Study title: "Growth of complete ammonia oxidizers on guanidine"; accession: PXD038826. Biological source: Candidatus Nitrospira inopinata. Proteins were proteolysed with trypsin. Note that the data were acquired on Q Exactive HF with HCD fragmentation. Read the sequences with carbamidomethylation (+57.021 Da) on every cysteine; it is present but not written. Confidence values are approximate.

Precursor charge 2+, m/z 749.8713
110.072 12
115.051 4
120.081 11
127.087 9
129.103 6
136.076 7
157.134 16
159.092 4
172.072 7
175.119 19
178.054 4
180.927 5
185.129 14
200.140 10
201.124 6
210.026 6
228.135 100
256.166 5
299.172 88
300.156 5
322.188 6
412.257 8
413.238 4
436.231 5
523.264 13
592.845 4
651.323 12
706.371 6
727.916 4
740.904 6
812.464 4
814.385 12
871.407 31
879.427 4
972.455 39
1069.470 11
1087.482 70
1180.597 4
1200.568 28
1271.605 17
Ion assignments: {"175.12": "y1 +R", "322.19": "y2 +F", "436.23": "y3 +N", "523.26": "y4 +S", "651.32": "y5 +Q", "814.39": "y6 +Y", "871.41": "y7 +G", "972.46": "y8 +T", "1087.48": "y9 +D", "1200.57": "y10 +I", "1271.61": "y11 +A", "115.05": "b1 +[Carbamyl]-A", "228.14": "b2 +I", "299.17": "b3 +A", "412.26": "b4 +I", "1069.47": "y9-H2O", "200.14": "a2", "157.13": "int. IA-CO", "185.13": "int. IA", "300.16": "int. AID", "413.24": "int. IAID", "120.08": "imm(F)", "136.08": "imm(Y)"}
Matches:
- [Carbamyl]-AIAIDTGYQSNFR (0.85)
PTMs: carbamylation on the N-terminus
Chemical formula: C65H99N19O22
Monoisotopic mass: 1497.7212 Da
Explained intensity: 85%
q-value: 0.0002
Species: Candidatus Nitrospira
Observed mass: 1497.728 Da
Residues whose order the peaks leave open: none